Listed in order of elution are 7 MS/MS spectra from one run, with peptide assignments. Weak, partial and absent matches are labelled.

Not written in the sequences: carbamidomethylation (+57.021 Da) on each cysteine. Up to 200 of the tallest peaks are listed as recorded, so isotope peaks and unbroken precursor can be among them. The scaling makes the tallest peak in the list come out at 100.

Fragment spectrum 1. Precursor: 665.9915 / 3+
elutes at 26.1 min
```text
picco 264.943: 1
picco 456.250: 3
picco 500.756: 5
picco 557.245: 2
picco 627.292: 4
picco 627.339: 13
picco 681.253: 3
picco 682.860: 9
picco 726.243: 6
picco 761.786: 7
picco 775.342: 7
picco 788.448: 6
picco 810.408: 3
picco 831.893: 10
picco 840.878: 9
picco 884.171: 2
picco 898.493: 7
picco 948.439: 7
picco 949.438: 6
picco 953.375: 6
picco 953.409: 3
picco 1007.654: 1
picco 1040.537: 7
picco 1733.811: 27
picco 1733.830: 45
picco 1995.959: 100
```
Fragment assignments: none made
Peptide: no peptide assigned

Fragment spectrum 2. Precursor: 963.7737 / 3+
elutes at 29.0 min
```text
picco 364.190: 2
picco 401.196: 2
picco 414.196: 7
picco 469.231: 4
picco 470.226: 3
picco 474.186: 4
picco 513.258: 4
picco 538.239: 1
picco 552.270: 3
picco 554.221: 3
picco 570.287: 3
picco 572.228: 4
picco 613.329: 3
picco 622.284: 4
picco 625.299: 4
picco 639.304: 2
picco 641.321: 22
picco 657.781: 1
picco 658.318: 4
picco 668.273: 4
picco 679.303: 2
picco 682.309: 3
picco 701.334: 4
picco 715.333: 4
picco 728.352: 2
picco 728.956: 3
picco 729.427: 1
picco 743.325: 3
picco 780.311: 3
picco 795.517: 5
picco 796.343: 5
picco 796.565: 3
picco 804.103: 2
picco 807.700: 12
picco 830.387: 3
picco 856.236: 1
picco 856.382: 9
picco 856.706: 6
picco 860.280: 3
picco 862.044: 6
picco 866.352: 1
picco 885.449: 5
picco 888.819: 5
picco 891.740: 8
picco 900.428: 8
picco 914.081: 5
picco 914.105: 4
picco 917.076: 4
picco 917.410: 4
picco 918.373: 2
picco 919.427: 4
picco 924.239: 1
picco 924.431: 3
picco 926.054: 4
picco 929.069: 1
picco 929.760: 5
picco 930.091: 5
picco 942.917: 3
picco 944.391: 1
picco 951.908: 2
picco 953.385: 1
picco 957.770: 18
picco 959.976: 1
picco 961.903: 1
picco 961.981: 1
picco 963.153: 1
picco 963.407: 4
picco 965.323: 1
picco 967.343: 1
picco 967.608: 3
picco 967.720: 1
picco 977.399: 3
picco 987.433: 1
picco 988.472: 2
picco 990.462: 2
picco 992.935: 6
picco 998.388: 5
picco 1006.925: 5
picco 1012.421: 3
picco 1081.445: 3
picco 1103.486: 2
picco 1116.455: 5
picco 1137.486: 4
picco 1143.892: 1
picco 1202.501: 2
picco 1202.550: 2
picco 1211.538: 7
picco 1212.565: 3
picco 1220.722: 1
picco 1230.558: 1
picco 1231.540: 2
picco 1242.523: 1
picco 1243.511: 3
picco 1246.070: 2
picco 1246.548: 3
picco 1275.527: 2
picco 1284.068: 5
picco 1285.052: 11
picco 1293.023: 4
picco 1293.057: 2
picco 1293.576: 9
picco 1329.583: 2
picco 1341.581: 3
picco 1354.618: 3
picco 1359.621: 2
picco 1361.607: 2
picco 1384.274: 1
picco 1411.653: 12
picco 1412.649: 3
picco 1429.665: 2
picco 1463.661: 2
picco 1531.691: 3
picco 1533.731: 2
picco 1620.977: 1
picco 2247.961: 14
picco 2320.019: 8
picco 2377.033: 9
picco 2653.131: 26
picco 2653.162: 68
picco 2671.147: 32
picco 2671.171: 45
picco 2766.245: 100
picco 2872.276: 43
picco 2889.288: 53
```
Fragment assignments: none made
Peptide: unknown

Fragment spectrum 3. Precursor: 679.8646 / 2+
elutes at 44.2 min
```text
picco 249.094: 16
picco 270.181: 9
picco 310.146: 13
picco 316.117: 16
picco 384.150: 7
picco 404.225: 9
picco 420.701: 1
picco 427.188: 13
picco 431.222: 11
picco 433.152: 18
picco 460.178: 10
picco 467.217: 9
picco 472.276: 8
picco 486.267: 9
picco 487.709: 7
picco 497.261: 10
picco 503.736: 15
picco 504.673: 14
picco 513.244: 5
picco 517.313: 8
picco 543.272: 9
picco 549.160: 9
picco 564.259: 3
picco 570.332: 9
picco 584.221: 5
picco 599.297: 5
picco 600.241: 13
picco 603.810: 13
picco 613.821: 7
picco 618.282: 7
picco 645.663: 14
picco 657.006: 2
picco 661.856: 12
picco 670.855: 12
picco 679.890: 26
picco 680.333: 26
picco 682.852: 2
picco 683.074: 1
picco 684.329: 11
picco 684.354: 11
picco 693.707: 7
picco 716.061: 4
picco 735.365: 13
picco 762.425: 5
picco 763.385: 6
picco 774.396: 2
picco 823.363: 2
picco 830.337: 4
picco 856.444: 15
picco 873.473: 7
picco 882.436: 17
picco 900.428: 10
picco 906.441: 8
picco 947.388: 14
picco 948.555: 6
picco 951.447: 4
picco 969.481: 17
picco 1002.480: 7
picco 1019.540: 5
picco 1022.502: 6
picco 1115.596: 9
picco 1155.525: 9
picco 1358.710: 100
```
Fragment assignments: none made
Peptide: unassigned

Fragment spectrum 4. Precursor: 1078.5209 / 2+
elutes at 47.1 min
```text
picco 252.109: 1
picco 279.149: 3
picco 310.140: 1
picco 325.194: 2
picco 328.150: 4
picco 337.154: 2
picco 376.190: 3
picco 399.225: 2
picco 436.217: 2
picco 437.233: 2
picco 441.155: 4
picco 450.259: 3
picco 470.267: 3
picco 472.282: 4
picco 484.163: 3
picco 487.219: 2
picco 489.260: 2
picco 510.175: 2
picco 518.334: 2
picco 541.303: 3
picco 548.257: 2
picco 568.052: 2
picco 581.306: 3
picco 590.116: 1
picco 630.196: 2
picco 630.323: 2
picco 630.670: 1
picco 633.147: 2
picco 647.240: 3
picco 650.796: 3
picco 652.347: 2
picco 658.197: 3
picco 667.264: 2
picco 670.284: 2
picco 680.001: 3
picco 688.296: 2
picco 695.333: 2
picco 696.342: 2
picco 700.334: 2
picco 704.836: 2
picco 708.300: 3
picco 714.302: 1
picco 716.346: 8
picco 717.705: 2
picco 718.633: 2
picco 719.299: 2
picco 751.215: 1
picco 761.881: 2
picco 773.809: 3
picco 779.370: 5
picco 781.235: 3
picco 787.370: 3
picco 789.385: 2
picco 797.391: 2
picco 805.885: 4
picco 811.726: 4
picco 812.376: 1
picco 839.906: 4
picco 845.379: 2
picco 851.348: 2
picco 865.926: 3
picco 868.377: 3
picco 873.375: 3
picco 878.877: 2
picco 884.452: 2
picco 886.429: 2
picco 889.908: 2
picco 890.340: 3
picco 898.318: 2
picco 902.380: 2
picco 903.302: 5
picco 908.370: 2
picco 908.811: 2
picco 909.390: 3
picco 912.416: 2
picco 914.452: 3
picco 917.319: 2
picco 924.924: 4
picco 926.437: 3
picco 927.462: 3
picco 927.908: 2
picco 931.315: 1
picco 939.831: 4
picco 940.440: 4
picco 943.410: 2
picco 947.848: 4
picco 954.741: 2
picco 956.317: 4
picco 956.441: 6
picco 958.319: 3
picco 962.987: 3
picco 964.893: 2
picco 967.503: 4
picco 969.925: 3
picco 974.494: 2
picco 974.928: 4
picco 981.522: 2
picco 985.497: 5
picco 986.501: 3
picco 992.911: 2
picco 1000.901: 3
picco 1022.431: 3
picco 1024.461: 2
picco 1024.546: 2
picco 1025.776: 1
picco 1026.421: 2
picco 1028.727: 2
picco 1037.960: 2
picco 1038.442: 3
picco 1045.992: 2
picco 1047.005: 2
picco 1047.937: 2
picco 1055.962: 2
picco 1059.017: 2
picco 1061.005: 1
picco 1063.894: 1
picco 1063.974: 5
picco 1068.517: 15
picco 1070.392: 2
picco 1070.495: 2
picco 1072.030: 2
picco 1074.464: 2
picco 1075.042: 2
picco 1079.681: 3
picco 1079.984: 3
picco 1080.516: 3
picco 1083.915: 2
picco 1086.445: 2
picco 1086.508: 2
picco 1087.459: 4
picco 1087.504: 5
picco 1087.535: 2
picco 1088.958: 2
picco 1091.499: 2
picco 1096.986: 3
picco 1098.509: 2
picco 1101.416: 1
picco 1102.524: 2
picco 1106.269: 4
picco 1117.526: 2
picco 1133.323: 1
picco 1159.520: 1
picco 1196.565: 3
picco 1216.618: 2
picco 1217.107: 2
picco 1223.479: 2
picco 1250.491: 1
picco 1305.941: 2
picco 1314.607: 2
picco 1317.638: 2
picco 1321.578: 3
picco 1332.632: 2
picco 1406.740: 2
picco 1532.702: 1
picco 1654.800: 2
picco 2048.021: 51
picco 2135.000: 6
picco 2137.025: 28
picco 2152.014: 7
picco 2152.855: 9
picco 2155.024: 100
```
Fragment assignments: none made
Peptide: unidentified

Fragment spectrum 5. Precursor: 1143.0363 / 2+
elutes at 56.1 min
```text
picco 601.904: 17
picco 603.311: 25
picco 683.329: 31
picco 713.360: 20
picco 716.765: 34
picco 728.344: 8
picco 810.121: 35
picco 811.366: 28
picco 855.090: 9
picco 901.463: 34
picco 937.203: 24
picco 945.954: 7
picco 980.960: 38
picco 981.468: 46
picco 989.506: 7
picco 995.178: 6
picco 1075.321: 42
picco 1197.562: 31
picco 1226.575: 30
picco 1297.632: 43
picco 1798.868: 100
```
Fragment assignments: none made
Peptide: unknown

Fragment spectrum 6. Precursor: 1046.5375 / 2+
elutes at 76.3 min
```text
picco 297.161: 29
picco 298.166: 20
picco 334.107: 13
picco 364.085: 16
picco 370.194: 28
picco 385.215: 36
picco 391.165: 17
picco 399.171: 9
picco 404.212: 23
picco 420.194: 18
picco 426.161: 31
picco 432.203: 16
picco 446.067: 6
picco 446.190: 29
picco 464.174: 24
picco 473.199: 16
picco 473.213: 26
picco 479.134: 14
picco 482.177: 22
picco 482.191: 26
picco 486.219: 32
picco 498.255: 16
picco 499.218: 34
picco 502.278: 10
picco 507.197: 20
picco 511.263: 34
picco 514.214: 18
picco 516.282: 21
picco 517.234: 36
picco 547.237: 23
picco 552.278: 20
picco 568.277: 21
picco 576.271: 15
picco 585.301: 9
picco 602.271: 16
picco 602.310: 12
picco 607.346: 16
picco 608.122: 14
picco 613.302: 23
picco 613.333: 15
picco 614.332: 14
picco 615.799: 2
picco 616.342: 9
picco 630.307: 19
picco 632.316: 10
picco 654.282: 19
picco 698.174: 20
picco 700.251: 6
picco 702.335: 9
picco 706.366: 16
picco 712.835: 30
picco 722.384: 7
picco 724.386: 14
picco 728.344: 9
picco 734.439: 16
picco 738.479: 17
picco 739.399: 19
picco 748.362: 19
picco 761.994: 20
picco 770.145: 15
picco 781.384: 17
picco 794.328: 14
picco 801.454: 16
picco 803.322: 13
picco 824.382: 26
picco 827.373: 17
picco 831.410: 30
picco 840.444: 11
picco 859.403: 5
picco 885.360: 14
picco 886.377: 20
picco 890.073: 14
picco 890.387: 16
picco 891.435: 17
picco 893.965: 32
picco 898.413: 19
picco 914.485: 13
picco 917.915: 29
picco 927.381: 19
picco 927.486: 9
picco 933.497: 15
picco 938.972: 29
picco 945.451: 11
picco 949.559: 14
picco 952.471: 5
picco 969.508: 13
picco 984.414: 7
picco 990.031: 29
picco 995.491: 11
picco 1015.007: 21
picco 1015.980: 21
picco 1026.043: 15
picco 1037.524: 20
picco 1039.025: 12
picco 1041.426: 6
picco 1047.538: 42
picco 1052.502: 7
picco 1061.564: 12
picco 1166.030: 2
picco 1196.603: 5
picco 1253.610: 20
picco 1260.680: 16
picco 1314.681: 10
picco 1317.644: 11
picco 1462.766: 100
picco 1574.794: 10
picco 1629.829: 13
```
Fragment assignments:
- 404.212: y3
- 824.382: y6
- 1052.502: y8
- 1462.766: y12
- 517.234: b5
- 630.307: b6
- 840.444: b8
- 927.486: b9
- 499.218: b5-18
- 602.310: a6
- 1037.524: parent-18(2+)
Peptide: TDVNSLPLSLDLSWFEQK, likely, 80%

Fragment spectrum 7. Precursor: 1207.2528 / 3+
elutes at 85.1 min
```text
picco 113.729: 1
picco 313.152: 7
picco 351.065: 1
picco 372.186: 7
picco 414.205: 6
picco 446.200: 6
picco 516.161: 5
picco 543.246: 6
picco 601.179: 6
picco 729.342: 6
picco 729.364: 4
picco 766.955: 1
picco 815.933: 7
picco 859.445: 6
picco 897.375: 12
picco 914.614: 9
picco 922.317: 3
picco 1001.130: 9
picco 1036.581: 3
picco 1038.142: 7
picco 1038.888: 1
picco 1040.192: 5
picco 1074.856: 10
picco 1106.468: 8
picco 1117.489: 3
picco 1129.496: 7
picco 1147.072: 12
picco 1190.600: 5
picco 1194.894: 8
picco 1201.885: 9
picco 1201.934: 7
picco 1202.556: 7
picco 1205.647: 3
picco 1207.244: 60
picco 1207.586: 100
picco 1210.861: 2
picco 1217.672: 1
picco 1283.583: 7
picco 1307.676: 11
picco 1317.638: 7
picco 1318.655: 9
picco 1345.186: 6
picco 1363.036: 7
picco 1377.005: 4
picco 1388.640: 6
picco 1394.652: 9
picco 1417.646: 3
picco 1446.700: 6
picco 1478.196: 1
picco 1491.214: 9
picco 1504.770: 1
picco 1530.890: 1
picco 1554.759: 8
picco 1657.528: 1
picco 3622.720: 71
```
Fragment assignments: none made
Peptide: none found

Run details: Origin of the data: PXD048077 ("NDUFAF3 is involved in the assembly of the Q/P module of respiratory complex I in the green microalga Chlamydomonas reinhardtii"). Sample source (organism): Chlamydomonas reinhardtii. The study asks how mitochondrial complex I, including the ferredoxin bridge and carbonic anhydrase domain, is assembled in Chlamydomonas reinhardtii, focusing on the assembly factor NDUFAF3. Mitochondria from a strain with C-terminally 3xFLAG-tagged NDUFAF3 were used for anti-FLAG immunoprecipitations, compared with wild-type mitochondria. Protein G immunoprecipitations with or without TYKY antibodies were also run, and interacting proteins were identified by mass spectrometry. Recorded for this sample: material: purified mitochondria; extract: immunoprecipitation eluate. The sample was digested using trypsin. Note that the instrument was Q Exactive.